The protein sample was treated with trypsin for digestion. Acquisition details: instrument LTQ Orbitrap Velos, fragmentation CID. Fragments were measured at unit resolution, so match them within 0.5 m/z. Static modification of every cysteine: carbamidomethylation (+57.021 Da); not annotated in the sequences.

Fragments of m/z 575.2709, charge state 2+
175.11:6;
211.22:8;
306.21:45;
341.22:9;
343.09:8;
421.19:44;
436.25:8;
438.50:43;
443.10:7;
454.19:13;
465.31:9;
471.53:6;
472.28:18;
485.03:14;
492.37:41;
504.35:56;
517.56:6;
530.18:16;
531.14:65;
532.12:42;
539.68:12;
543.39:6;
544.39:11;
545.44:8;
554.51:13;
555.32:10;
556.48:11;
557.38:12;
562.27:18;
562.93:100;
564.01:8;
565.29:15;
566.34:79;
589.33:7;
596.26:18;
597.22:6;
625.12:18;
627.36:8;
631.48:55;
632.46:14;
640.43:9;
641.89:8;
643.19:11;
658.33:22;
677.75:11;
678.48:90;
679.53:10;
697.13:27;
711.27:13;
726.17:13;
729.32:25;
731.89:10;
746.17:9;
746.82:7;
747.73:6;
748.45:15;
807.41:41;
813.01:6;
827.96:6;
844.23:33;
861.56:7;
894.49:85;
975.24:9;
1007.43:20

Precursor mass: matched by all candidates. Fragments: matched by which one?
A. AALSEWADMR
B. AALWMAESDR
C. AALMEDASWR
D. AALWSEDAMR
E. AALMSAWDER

A, sequence AALSEWADMR. Matched b and y ions per candidate: 16 for A, 6 for B, 7 for C, 10 for D and 7 for E.

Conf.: almost certain
Assigned peaks:
y1: 175.11
y2: 306.21
b4: 343.09
y3: 421.19
b5-H2O: 454.19
b5: 472.28
y4: 492.37
y8²⁺: 504.35
precursor-H2O²⁺: 566.34
b6-H2O: 640.43
b6: 658.33
y5: 678.48
y5 13C: 679.53
b7-H2O: 711.27
b7: 729.32
y6: 807.41
b8: 844.23
y7: 894.49
y8: 1007.43